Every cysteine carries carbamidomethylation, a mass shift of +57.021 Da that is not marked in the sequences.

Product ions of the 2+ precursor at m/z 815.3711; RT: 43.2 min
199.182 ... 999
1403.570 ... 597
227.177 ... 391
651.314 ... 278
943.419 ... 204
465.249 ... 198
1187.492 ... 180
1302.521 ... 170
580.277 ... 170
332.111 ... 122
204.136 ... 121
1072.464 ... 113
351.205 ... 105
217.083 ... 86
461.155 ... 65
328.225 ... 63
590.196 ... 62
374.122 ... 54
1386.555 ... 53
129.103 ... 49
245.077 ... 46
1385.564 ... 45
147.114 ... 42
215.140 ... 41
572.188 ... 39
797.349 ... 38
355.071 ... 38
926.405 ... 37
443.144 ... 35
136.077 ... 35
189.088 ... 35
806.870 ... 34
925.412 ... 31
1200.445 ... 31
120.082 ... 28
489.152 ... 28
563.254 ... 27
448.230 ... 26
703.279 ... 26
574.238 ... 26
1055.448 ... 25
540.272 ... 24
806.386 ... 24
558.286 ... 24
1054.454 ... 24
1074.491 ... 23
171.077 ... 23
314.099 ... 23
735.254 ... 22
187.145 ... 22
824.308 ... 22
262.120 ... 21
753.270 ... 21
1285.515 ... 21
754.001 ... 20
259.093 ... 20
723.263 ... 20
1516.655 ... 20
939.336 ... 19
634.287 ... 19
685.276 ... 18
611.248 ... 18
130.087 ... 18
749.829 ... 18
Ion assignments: 147.114 y1 | 204.136 y2 | 351.205 y3 | 465.249 y4 | 580.277 y5 | 651.314 y6 | 943.419 y8 | 1072.464 y9 | 1187.492 y10 | 1302.521 y11 | 1403.570 y12 | 1516.655 y13 | 227.177 b2 | 328.225 b3 | 558.286 b5 | 129.103 y1-H2O | 130.087 y1-NH3 | 563.254 y5-NH3 | 634.287 y6-NH3 | 797.349 y7-NH3 | 925.412 y8-H2O | 1054.454 y9-H2O | 1055.448 y9-NH3 | 1385.564 y12-H2O | 749.829 y13-H2O^2+ | 540.272 b5-H2O | 199.182 a2 | 187.145 int IT-CO | 189.088 int TD-CO | 215.140 int IT | 217.083 int TD | 245.077 int DE | 259.093 int EE | 262.120 int NF | 314.099 int TDD-H2O | 332.111 int TDD | 374.122 int DEE | 461.155 int TDDE | 489.152 int DDEE | 120.082 immonium F | 136.077 immonium Y
Best match: LITDDEEYADNFGK, near certain, 99%
Modified residues: none
Elemental formula: C71H104N16O28
Bond coverage: 12 of 13
From protein: Calreticulin-3 (CALR3, Q96L12)
Position in protein: 317-330
Taxon: Homo sapiens

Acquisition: The specimen is from Homo sapiens. Fragmentation by HCD.